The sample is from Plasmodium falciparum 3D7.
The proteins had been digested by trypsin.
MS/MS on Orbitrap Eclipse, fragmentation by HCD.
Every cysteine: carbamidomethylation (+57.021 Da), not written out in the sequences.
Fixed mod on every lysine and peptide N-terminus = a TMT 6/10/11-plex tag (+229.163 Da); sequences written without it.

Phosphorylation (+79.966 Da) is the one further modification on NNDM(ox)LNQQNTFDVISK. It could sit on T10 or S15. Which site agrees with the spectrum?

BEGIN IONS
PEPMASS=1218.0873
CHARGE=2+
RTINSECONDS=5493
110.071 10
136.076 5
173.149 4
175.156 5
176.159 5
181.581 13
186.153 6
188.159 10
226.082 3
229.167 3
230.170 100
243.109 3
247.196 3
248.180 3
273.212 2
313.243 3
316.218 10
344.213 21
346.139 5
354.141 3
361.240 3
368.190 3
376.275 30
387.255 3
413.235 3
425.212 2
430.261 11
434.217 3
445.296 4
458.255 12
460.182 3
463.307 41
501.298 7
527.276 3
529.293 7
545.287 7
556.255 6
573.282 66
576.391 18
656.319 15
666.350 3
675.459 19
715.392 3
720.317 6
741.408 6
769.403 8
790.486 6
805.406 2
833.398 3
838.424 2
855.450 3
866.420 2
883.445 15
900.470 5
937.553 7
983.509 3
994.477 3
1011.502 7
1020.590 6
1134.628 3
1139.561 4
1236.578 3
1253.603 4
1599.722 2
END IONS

Take y2 at 463.307, y3 at 576.391 and y4 at 675.459: this evidence fits T10 and not S15. The modified residue is T10: NNDM(ox)LNQQNT(ph)FDVISK.

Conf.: firm
Peak labels: 230.170 = intact tag, 573.282 = b3, 463.307 = y2, 376.275 = y1, 344.213 = b1, 675.459 = y4, 576.391 = y3, 656.319 = b4-CH4SO, 883.445 = b6-CH4SO, 458.255 = b2, 430.261 = a2, 316.218 = a1, 769.403 = b5-CH4SO, 545.287 = a3, 937.553 = y6, 1011.502 = b7-CH4SO, 720.317 = b4, 556.255 = b3-NH3, 790.486 = y5, 1020.590 = y7-H3PO4, 1139.561 = b8-CH4SO, 445.296 = y2-H2O, 1253.603 = b9-CH4SO, 1134.628 = y8-H3PO4, 833.398 = b5, 243.109 = int(NQ), 805.406 = a5